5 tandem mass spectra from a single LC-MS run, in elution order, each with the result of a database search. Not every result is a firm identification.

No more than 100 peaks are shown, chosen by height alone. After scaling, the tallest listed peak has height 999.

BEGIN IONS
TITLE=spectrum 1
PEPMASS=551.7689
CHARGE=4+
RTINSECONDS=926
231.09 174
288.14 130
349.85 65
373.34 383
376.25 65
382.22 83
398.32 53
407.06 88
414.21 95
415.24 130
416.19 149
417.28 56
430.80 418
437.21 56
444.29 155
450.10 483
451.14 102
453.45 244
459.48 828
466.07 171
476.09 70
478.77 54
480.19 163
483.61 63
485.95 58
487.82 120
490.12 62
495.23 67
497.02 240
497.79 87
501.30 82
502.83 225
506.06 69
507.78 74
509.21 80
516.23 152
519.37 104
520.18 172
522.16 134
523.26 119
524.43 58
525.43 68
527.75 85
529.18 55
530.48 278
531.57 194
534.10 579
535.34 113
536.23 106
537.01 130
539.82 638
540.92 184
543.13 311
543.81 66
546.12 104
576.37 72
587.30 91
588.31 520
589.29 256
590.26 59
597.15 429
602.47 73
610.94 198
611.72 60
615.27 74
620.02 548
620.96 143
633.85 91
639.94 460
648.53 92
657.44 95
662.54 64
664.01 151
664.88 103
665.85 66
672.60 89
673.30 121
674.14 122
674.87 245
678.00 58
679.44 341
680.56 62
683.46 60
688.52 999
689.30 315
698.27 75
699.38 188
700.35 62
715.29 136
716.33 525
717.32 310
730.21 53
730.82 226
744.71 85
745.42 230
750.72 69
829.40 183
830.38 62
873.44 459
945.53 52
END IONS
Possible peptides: {"[+229.1629]-DREDDQYSHLQGN[+0.9840]QLR": "moderate, 80%", "[+229.1629]-DREDDQYSHLQGNQ[+0.9840]LR": "very weak, 5%"}
Annotated peaks (top candidate): y2 at 288.14, b4++ at 373.34, y3-H2O at 398.32, y3 at 416.19, y3 iso1 at 417.28, b5++ at 430.80, b9+++ at 459.48, b2 at 501.30, b11+++ at 539.82, y5 at 588.31, y5 iso1 at 589.29, b13+++ at 597.15, b8++ at 620.02, b14+++ at 639.94, b9-H2O++ at 679.44, b9++ at 688.52, y6-NH3 at 699.38, y6-NH3 iso1 at 700.35, y6 at 716.33, y6 iso1 at 717.32, b4 at 745.42, y7 at 829.40, y7 iso1 at 830.38

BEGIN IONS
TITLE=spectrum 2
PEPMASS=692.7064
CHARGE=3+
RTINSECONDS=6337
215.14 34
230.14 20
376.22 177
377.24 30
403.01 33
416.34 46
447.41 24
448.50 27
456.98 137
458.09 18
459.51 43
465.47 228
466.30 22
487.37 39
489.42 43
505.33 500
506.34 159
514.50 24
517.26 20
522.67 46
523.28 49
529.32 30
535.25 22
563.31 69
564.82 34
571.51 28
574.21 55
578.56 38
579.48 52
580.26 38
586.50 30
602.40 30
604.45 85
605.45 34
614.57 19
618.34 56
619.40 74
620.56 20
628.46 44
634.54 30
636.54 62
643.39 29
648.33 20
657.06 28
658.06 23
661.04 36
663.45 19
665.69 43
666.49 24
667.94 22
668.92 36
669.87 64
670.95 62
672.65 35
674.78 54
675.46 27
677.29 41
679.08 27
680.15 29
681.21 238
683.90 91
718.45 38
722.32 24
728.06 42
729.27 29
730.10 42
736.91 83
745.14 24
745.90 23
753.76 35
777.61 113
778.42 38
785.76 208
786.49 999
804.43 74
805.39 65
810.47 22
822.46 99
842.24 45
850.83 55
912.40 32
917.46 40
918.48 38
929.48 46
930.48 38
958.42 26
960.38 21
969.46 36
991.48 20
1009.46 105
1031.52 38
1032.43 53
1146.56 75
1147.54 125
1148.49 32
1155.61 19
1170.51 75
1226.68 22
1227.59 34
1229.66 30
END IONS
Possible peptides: {"[+229.1629]-M[+15.9949]QLWLNDPNNVEK[+229.1629] at M+1": "moderate, 65%", "[+229.1629]-M[+15.9949]Q[+0.9840]LWLNDPNNVEK[+229.1629]": "very weak, 30%"}
The 1 Da shift has two readings: isotope or deamidation.
Annotated peaks (top candidate): y1 at 376.22, y6-NH3++ at 456.98, y6++ at 465.47, y2 at 505.33, y2 iso1 at 506.34, y3 at 604.45, y3 iso1 at 605.45, b3 at 618.34, y4 at 718.45, b11++ or y11++ at 785.76, b4 at 804.43, b5 at 917.46, y6 at 929.48, b6 at 1031.52, b7 at 1146.56

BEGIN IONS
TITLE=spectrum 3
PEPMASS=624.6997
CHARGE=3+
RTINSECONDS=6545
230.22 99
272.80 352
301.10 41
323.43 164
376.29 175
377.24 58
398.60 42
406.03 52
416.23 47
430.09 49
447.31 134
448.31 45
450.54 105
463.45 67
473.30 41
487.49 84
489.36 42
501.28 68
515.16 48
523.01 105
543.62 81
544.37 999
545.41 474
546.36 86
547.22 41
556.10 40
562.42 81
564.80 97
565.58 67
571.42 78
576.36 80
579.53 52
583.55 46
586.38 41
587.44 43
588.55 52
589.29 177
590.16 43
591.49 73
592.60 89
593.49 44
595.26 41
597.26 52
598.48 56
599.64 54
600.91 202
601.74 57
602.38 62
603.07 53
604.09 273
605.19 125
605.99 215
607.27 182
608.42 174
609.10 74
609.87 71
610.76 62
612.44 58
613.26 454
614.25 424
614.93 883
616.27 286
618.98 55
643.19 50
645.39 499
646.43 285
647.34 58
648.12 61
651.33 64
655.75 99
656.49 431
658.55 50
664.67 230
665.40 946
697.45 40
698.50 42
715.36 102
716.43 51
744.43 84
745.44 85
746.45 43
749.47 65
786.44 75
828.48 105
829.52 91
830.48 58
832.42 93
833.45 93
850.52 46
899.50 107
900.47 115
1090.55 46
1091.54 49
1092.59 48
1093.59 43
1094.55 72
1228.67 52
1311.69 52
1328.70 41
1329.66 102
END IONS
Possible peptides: {"[+229.1629]-DGVLTLANN[+0.9840]VTPAK[+229.1629]": "weak, 60%", "[+229.1629]-DGVLTLAN[+0.9840]NVTPAK[+229.1629]": "weak, 40%"}
The site of the modification is ambiguous.
Annotated peaks (top candidate): y3++ at 272.80, y4++ at 323.43, y1 at 376.29, y1 iso1 at 377.24, y2 at 447.31, y2 iso1 at 448.31, b7++ at 450.54, a3 at 473.30, y7++ at 487.49, b3 at 501.28, y8++ at 523.01, y3 at 544.37, y3 iso1 at 545.41, b9++ at 564.80, y9++ at 579.53, a4 at 586.38, y4 at 645.39, b5-H2O at 697.45, b5 at 715.36, b5 iso1 at 716.43, y5 at 744.43, b6 at 828.48, b7 at 899.50, b11-NH3 at 1311.69, b11 at 1328.70

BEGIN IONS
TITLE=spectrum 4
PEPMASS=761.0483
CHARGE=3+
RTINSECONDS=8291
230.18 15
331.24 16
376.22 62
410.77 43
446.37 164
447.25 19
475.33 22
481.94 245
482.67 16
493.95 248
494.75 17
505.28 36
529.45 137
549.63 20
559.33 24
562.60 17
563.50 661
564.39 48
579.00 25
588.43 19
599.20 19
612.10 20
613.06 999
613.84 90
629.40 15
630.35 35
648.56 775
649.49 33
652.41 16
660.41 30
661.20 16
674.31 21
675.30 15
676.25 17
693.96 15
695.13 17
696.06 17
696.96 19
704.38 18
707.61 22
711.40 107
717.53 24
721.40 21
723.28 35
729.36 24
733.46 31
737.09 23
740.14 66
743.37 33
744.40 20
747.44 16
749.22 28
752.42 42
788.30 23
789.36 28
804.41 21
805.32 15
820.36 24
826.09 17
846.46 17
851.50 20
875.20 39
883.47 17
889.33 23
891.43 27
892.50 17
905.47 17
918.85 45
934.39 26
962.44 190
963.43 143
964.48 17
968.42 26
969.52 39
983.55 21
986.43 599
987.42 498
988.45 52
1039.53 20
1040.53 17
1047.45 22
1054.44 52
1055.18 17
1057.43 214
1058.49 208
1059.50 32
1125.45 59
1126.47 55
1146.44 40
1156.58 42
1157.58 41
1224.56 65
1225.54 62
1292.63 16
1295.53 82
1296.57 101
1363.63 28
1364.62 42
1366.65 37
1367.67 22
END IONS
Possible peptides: {"[+229.1629]-DFGGDVAAYVAPTNDLN[+0.9840]GVR": "strong, 95%"}
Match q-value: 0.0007
Annotated peaks: b7++ or y4 at 446.37, b8++ at 481.94, y9++ at 493.95, y10++ at 529.45, y5 at 559.33, b9++ at 563.50, b10++ at 613.06, b11++ at 648.56, y12++ at 660.41, y6 at 674.31, b5 at 721.40, y7 at 788.30, b14++ at 804.41, b6 at 820.36, y8 at 889.33, b7 at 891.43, b7 iso1 at 892.50, a8 at 934.39, b8 at 962.44, b8 iso1 at 963.43, y9-H2O at 968.42, y9 at 986.43, y10 at 1057.43, b9 at 1125.45, y11 at 1156.58, b10 at 1224.56, b10 iso1 at 1225.54, b11 at 1295.53

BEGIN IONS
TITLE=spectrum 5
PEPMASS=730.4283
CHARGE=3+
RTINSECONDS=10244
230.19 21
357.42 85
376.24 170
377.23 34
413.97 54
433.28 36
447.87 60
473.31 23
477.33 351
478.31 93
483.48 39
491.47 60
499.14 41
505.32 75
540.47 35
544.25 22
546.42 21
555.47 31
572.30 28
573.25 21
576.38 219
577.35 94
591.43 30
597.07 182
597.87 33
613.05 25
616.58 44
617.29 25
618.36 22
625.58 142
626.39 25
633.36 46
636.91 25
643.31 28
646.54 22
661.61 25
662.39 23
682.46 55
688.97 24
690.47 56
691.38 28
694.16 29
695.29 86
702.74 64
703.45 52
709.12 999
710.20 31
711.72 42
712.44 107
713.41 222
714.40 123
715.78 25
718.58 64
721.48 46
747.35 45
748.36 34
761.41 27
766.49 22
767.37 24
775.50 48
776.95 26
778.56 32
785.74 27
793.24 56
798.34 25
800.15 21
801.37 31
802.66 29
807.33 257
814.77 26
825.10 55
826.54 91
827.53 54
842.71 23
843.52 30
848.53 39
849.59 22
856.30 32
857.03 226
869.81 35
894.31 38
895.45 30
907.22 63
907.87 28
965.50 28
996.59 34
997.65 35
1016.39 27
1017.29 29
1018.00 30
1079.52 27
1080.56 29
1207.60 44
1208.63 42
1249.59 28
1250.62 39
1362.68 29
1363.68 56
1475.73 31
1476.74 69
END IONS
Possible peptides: {"[+229.1629]-DM[+15.9949]VVGFAN[+0.9840]LGILHVTK[+229.1629]": "weak, 50%", "[+229.1629]-DM[+15.9949]VVGFANLGILHVTK[+229.1629] at M+1": "weak, 40%"}
The 1 Da shift has two readings: isotope or deamidation.
Annotated peaks (top candidate): y4++ at 357.42, y1 at 376.24, y1 iso1 at 377.23, y2 at 477.33, y2 iso1 at 478.31, y8++ at 555.47, y3 at 576.38, y3 iso1 at 577.35, b3 at 591.43, b9++ at 597.07, y9++ at 613.05, b10++ at 625.58, b4 at 690.47, b4 iso1 at 691.38, y4 at 713.41, y4 iso1 at 714.40, b5 at 747.35, y13++ at 800.15, b13++ at 807.33, y5 at 826.54, y5 iso1 at 827.53, b14++ at 857.03, b7 at 965.50, y7 at 996.59, b8 at 1080.56, b10 at 1250.62, b11 at 1363.68, b12 at 1476.74

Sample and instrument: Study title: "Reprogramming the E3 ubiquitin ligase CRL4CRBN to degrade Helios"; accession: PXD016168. Derived from Homo sapiens. Cleavage enzyme: trypsin. Fragmentation was carried out by CID, with Orbitrap Fusion Lumos as the instrument. Fragments were measured at unit resolution, so match them within 0.5 m/z.